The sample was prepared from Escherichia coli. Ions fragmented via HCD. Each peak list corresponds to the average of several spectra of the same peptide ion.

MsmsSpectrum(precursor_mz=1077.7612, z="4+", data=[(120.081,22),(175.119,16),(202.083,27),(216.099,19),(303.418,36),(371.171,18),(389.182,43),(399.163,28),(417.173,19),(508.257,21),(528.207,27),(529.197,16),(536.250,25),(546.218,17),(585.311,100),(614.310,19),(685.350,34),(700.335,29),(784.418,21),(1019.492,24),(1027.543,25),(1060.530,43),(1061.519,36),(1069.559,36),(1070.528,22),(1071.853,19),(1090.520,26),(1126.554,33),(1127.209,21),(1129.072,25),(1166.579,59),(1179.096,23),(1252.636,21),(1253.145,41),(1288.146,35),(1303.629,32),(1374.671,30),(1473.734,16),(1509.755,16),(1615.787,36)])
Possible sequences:
#1 SNN(deam)TEPTWFPDSQN(deam)LAFTSDQAGRPQVYKVNIN(deam)GGAPQR [40%]
#2 SNNTEPTWFPDSQN(deam)LAFTSDQAGRPQVYKVN(deam)IN(deam)GGAPQR [35%]
#3 SN(deam)NTEPTWFPDSQN(deam)LAFTSDQAGRPQVYKVNIN(deam)GGAPQR [5%]
Source protein: Tol-Pal system protein TolB (tolB, P0A855); Species: Escherichia coli
Ions assigned (best match): 120.081 = immonium F, 175.119 = y1, 202.083 = b2, 216.099 = internal-SQ, 529.197 = b5-H2O, 585.311 = y6, 700.335 = y7, 1027.543 = y19++, 1126.554 = y31+++, 1179.096 = y22++, 1252.636 = y23++, 1253.145 = y23++ isotope, 1288.146 = y24++, 1303.629 = b36+++, 1509.755 = y28++, 1615.787 = y30++